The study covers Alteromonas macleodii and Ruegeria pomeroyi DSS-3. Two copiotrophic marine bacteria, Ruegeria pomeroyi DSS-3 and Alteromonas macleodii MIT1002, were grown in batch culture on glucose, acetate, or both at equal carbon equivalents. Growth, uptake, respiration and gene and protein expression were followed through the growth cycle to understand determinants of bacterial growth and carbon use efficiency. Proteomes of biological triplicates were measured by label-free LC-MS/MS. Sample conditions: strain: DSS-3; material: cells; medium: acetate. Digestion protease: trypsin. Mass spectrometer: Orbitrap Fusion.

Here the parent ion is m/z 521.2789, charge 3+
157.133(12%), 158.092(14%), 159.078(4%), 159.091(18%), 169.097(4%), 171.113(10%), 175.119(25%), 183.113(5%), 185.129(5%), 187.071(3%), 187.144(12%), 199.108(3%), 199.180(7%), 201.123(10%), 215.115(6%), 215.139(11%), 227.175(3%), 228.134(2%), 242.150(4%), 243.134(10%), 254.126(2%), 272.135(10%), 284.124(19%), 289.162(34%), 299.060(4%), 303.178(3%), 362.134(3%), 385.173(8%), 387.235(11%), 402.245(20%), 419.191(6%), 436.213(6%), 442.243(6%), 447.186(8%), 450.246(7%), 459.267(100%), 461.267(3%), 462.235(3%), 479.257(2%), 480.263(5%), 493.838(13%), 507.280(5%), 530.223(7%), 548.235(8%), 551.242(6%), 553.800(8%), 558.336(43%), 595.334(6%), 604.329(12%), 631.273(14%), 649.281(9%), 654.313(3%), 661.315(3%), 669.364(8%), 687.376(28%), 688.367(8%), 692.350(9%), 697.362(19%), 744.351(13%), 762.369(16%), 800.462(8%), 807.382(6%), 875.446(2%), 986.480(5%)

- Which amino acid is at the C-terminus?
  Arginine, written R.

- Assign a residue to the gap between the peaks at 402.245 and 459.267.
  The spacing comes out at 57.022. That corresponds to glycine (G), residue mass 57.021.

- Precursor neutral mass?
  1560.815 Da, i.e. (m/z − 1.00728) × 3.

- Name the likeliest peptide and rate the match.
  TPADYTLLEVGLGGR
Chance of being right: 99%

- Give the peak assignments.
  158.092 y1-NH3 | 159.078 int AD-CO | 169.097 int PA | 171.113 a2 | 175.119 y1 | 187.071 int AD | 187.144 int TL-CO | 199.108 b2 | 199.180 int LL-CO | 215.115 y2-NH3 | 215.139 int TL | 227.175 int LL | 228.134 int GLG | 242.150 a3 | 243.134 int LE | 272.135 y3-NH3 | 284.124 int PAD | 289.162 y3 | 385.173 b4 | 402.245 y4 | 442.243 y5-NH3 | 447.186 int PADY | 459.267 y5 | 530.223 b5-H2O | 548.235 b5 | 558.336 y6 | 631.273 b6-H2O | 649.281 b6 | 661.315 int PADYTL | 669.364 y7-H2O | 687.376 y7 | 744.351 b7-H2O | 762.369 b7 | 800.462 y8 | 875.446 b8 | 986.480 b9-H2O

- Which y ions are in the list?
  y1, y3, y4, y5, y6, y7 and y8.

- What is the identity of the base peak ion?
  The ion at m/z 459.267 is y5, corresponding to the last 5 residues (GLGGR), charge 1+.

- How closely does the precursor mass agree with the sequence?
  Calculation gives m/z 521.2789, hence an error of +0.1 ppm.